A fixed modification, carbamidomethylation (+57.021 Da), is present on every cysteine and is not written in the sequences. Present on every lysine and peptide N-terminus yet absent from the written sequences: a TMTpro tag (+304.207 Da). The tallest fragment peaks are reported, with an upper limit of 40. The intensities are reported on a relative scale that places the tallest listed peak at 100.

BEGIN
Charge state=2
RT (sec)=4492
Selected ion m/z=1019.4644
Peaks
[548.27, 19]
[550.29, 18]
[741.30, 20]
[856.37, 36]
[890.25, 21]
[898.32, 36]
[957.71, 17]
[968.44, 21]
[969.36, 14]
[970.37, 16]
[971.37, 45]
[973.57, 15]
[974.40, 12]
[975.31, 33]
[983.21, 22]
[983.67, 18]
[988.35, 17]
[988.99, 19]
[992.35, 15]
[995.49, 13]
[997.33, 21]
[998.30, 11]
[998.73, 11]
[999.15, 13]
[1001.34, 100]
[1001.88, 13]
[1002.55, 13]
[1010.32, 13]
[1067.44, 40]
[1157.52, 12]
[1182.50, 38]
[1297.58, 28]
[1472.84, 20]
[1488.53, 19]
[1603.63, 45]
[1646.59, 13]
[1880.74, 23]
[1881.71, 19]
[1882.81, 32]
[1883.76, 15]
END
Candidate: SSFDDDVSSEDDFLR (99%)
Elemental formula: C80[13C]7H129N19[15N]2O35
Mass error: +0.3 ppm
Intensity explained: 39%
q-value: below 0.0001
From protein: Putative helicase protein (KY5_3109c, A0A291Q9F3)
Position in protein: 448-462
Measured neutral mass: 2036.914 Da
Residues whose order the peaks leave open: S2-D4, S9-D11, F13-R15
Peak assignments: b6 971.37, b12 1603.63, y9 1067.44, y10 1182.50, b5 856.37, y11 1297.58, y8 968.44, b4 741.30, b11 1488.53, y4 550.29, y8 iso1 969.36, y14 1646.59, prec-H2O²⁺ 1010.32, b8 1157.52

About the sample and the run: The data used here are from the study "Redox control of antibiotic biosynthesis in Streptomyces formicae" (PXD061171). Species of origin: Streptomyces formicae. The sample: material: whole-cell biomass; medium: SFM agar; time: 5 days growth. Peptides were produced with trypsin as the protease. MS2 spectra: CID, acquired on Orbitrap Eclipse. Fragment tolerance: 0.5 m/z.